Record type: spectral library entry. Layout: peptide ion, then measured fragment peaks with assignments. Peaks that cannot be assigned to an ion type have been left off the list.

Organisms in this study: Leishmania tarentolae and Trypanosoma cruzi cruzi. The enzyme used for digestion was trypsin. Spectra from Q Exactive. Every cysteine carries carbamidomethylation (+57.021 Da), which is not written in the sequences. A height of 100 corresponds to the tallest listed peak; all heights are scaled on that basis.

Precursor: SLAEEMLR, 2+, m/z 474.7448
{86.097, 22} = immonium L/I
{102.055, 2} = immonium E
{173.094, 3} = internal-AE-CO
{173.128, 100} = a(2)
{175.119, 9} = y(1)
{201.086, 3} = internal-AE
{201.123, 25} = b(2)
{271.174, 3} = y(2)-NH3
{272.160, 4} = b(3)
{288.202, 3} = y(2)
{330.129, 2} = internal-AEE
{402.212, 2} = y(3)-NH3
{419.244, 10} = y(3)
{548.285, 15} = y(4)
{659.318, 3} = y(5)-H2O
{677.329, 14} = y(5)
{748.364, 51} = y(6)
ID confidence: 99%

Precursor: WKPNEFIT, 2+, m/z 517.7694
{74.061, 12} = immonium T
{84.081, 6} = immonium K-NH3
{86.097, 100} = immonium L/I
{102.055, 10} = y(1)-H2O
{120.065, 42} = y(1)
{120.080, 38} = immonium F
{159.092, 12} = immonium W
{184.108, 3} = internal-PN-CO
{212.103, 8} = internal-PN
{233.147, 5} = y(2)
{298.154, 15} = b(2)-NH3
{315.178, 3} = b(2)
{319.648, 3} = b(5)-NH3(2+)
{341.145, 19} = internal-PNE
{393.182, 5} = b(6)-NH3(2+)
{488.213, 28} = internal-PNEF
{601.296, 6} = internal-PNEFI
{638.293, 5} = b(5)-NH3
{655.315, 11} = b(5)
{785.360, 6} = b(6)-NH3
{802.384, 15} = b(6)
ID confidence: 95%

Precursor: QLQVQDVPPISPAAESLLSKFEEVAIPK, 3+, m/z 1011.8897
{214.155, 9} = a(2)
{224.139, 4} = b(2)-H2O
{225.122, 5} = b(2)-NH3
{226.154, 6} = y(2)-H2O
{228.134, 8} = internal-QV
{242.150, 14} = b(2)
{244.093, 3} = internal-QD
{244.165, 43} = y(2)
{308.196, 7} = internal-PPI
{341.216, 2} = internal-LQV
{343.160, 19} = internal-VQD
{352.197, 7} = b(3)-H2O
{353.181, 38} = b(3)-NH3
{356.193, 2} = internal-QVQ
{357.249, 6} = y(3)
{370.207, 27} = b(3)
{395.227, 12} = internal-PPIS
{428.287, 5} = y(4)
{451.263, 4} = b(4)-H2O
{452.250, 14} = b(4)-NH3
{469.277, 11} = b(4)
{471.220, 8} = internal-QVQD
{527.350, 3} = y(5)
{580.309, 4} = b(5)-NH3
{597.333, 3} = b(5)
{694.346, 11} = b(6)-H2O
{695.340, 10} = b(6)-NH3
{712.362, 9} = b(6)
{783.437, 2} = a(7)
{793.419, 10} = b(7)-H2O
{794.411, 7} = b(7)-NH3
{811.431, 12} = b(7)
{915.004, 3} = y(17)(2+)
{932.501, 4} = y(8)
{1006.214, 3} = parent-NH3(3+)
{1060.608, 4} = y(9)
{1063.587, 6} = y(20)(2+)
{1103.120, 5} = y(21)-H2O(2+)
{1103.601, 3} = y(21)-NH3(2+)
{1112.116, 100} = y(21)(2+)
{1147.632, 4} = y(10)
{1219.164, 3} = y(23)(2+)
{1460.824, 3} = y(13)
{1461.839, 3} = y(13) isotope
{1589.889, 3} = y(14)
{1660.926, 3} = y(15)
{1829.003, 12} = y(17)
{1916.014, 4} = y(18)
{2126.152, 5} = y(20)
{2223.210, 5} = y(21)
ID confidence: 99%

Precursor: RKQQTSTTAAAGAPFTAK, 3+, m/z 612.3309
{129.103, 75} = y(1)-H2O
{130.086, 24} = y(1)-NH3
{147.113, 31} = y(1)
{244.128, 12} = internal-TAA
{271.143, 11} = internal-AAAG
{319.199, 21} = y(3)
{328.165, 22} = internal-PFT-H2O
{346.177, 15} = internal-PFT
{563.320, 100} = y(5)
{588.313, 13} = y(13)-H2O(2+)
{634.359, 21} = y(6)
{691.379, 87} = y(7)
{729.409, 13} = b(6)
{762.414, 75} = y(8)
{833.460, 61} = y(9)
{904.496, 36} = y(10)
ID confidence: 99%

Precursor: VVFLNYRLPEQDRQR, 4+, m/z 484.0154
{171.149, 55} = a(2)
{175.119, 6} = y(1)
{199.144, 14} = b(2)
{219.149, 6} = internal-VF-CO
{228.135, 1} = internal-LN
{230.143, 15} = y(3)(2+)
{233.165, 17} = internal-FL-CO
{247.145, 4} = internal-VF
{261.160, 5} = internal-FL
{303.178, 2} = y(2)
{343.173, 1} = y(5)-NH3(2+)
{351.686, 7} = y(5)(2+)
{375.202, 1} = internal-FLN
{442.254, 2} = y(3)-NH3
{459.279, 1} = y(3)
{464.734, 3} = y(7)(2+)
{492.256, 3} = y(11)(3+)
{521.277, 3} = y(8)(2+)
{529.951, 10} = y(12)(3+)
{557.281, 1} = y(4)-NH3
{578.973, 100} = y(13)(3+)
{590.813, 1} = y(9)-NH3(2+)
{611.996, 28} = y(14)(3+)
{672.347, 4} = y(10)-NH3(2+)
{685.340, 1} = y(5)-NH3
{728.877, 2} = b(12)-H2O(2+)
{785.910, 8} = y(12)-NH3(2+)
{794.422, 2} = y(12)(2+)
{859.444, 2} = y(13)-NH3(2+)
{911.432, 2} = y(7)-NH3
ID confidence: 99%